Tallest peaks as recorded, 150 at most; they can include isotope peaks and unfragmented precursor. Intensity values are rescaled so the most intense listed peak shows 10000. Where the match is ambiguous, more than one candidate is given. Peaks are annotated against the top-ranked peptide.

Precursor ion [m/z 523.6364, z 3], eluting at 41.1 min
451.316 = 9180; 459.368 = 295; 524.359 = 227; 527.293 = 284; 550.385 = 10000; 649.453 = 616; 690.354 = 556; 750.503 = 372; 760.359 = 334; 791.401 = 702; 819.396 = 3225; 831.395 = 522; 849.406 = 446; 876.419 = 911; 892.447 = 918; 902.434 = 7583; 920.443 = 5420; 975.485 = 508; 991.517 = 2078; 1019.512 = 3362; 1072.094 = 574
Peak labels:
451.316  y1
550.385  y2
649.453  y3
527.293  y6++
920.443  b5
1019.512  b6
902.434  b5-H2O
892.447  a5
991.517  a6
Putative IDs:
1. (+304.21)-NPQEM(+15.99)VVK(+304.21): 90%
Precursor mass error: -1.0 ppm
Share of listed intensity explained: 82%
Bonds covered: 4 of 7
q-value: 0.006
Protein: Activating signal cointegrator 1 (TRIP4, Q15650)
Species: Homo sapiens
Observed mass: 1567.887 Da

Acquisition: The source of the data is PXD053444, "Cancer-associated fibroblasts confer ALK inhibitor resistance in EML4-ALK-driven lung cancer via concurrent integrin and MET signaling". Species: Homo sapiens. The study asks how cancer-associated fibroblasts make EML4-ALK-driven non-small cell lung cancer cells resistant to ALK kinase inhibitors. Cell-type-specific labelling with amino acid precursors (CTAP) was combined with TMTpro 16-plex expression proteomics to compare cancer cells in monoculture and in coculture with fibroblasts, treated with vehicle (DMSO) or an ALK inhibitor, with 4 replicates each. All runs here are high-pH fractions of one multiplexed pool. Proteolytic enzyme: trypsin. What were the spectra measured on? Q Exactive.